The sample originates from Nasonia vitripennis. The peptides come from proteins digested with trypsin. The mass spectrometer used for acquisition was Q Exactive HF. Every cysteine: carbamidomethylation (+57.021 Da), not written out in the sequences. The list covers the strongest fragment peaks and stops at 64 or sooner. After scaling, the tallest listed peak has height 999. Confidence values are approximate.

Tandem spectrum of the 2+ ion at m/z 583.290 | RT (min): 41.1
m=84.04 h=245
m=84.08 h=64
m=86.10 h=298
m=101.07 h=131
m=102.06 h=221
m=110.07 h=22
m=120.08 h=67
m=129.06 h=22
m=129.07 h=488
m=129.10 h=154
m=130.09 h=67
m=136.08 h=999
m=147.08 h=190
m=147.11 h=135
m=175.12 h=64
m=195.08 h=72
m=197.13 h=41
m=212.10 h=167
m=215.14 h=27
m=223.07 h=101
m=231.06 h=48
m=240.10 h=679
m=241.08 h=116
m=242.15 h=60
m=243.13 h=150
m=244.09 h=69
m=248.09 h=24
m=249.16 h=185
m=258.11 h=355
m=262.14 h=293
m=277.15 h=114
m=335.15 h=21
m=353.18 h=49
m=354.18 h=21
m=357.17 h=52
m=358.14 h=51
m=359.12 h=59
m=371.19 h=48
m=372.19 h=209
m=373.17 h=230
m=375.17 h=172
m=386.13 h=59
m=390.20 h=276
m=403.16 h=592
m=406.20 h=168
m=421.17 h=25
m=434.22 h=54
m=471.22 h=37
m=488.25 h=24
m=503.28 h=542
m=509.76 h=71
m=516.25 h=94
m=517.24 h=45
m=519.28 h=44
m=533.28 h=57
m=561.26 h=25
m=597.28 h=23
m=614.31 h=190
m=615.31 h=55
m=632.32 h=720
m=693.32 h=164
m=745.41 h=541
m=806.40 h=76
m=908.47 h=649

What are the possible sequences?
- EQYLEIQDK - 99%

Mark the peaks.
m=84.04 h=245 [immonium E-18]
m=84.08 h=64 [immonium K-17]
m=86.10 h=298 [immonium L/I]
m=101.07 h=131 [immonium Q]
m=102.06 h=221 [a1]
m=110.07 h=22 [none]
m=120.08 h=67 [none]
m=129.06 h=22 [none]
m=129.07 h=488 [none]
m=129.10 h=154 [y1-18]
m=130.09 h=67 [y1-17]
m=136.08 h=999 [immonium Y]
m=147.08 h=190 [none]
m=147.11 h=135 [y1]
m=175.12 h=64 [none]
m=195.08 h=72 [none]
m=197.13 h=41 [none]
m=212.10 h=167 [none]
m=215.14 h=27 [int. LE-28]
m=223.07 h=101 [none]
m=231.06 h=48 [none]
m=240.10 h=679 [b2-18]
m=241.08 h=116 [b2-17]
m=242.15 h=60 [int. IQ]
m=243.13 h=150 [int. LE]
m=244.09 h=69 [int. QD]
m=248.09 h=24 [none]
m=249.16 h=185 [int. YL-28]
m=258.11 h=355 [b2]
m=262.14 h=293 [y2]
m=277.15 h=114 [int. YL]
m=335.15 h=21 [none]
m=353.18 h=49 [int. EIQ-18]
m=354.18 h=21 [none]
m=357.17 h=52 [int. IQD]
m=358.14 h=51 [none]
m=359.12 h=59 [none]
m=371.19 h=48 [int. EIQ]
m=372.19 h=209 [y3-18]
m=373.17 h=230 [y3-17]
m=375.17 h=172 [none]
m=386.13 h=59 [none]
m=390.20 h=276 [y3]
m=403.16 h=592 [b3-18]
m=406.20 h=168 [int. YLE]
m=421.17 h=25 [b3]
m=434.22 h=54 [none]
m=471.22 h=37 [none]
m=488.25 h=24 [none]
m=503.28 h=542 [y4]
m=509.76 h=71 [y8-18^2]
m=516.25 h=94 [b4-18]
m=517.24 h=45 [none]
m=519.28 h=44 [int. YLEI]
m=533.28 h=57 [none]
m=561.26 h=25 [none]
m=597.28 h=23 [none]
m=614.31 h=190 [y5-18]
m=615.31 h=55 [none]
m=632.32 h=720 [y5]
m=693.32 h=164 [none]
m=745.41 h=541 [y6]
m=806.40 h=76 [none]
m=908.47 h=649 [y7]

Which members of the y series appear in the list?
y1, y2, y3, y4, y5, y6 and y7.

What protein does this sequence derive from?
arginine kinase (A0A7M7Q194), residues 226 to 234 (other genes whose proteins hold it: 1).

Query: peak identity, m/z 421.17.
m/z 421.17 is b3: the first 3 residues (EQY), charge 1+.

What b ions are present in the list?
b2 and b3.